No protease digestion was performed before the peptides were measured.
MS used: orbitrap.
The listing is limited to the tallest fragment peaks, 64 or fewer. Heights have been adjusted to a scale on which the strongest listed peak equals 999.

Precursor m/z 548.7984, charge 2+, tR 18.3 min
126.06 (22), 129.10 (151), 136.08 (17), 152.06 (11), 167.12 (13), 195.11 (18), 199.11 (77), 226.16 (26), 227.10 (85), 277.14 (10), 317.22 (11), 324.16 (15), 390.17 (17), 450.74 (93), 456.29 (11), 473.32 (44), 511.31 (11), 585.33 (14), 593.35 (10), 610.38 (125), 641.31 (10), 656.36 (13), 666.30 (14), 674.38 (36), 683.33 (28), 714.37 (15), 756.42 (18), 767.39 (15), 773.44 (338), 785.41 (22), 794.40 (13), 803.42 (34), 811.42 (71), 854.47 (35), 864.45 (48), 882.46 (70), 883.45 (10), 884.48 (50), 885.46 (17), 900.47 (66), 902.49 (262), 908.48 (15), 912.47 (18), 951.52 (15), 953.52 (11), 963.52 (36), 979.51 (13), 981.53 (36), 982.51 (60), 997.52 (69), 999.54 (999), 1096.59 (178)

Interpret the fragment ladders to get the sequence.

The precursor ion at m/z 548.7984 carries charge 2+, so its neutral mass is 1095.582 Da.

y ladder (C-terminus first), start = water + proton (19.018):
y 317.22: +298.20 = a gap that this step does not resolve
y 473.32: +156.10 = R
y 610.38: +137.06 = H
y 773.44: +163.06 = Y
y 902.49: +129.05 = E
y 999.54: +97.05 = P
MH+ exceeds the last y ion by 97.05, corresponding to P

b ions in order from the N-terminus, measured from a proton (1.007):
b2 195.11: +194.10 = a mass that would fit P + P
b3 324.16: +129.05 = E
b 908.48: +584.32 = a gap that this step does not resolve
b 979.51: +71.03 = A
What remains between the final b ion and the whole peptide (MH+, less water)? 99.07 = V

b 908.48 plus y 317.22 differs from the neutral mass plus two protons by 128.10 = K

Matched peptide: PPEYHRKAV. Calculated mass: 1095.583 Da.

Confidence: almost certain
Assignments: 317.22 y3, 473.32 y4, 610.38 y5, 773.44 y6, 902.49 y7, 999.54 y8, 195.11 b2, 324.16 b3, 908.48 b7, 979.51 b8, 456.29 y4-NH3, 593.35 y5-NH3, 756.42 y6-NH3, 884.48 y7-H2O, 885.46 y7-NH3, 981.53 y8-H2O, 982.51 y8-NH3, 167.12 a2, 951.52 a8, 1096.59 prec, 199.11 PE-CO internal, 227.10 PE internal, 390.17 PEY internal, 585.33 YHRK internal, 683.33 PEYHR internal, 811.42 PEYHRK internal, 136.08 immonium Y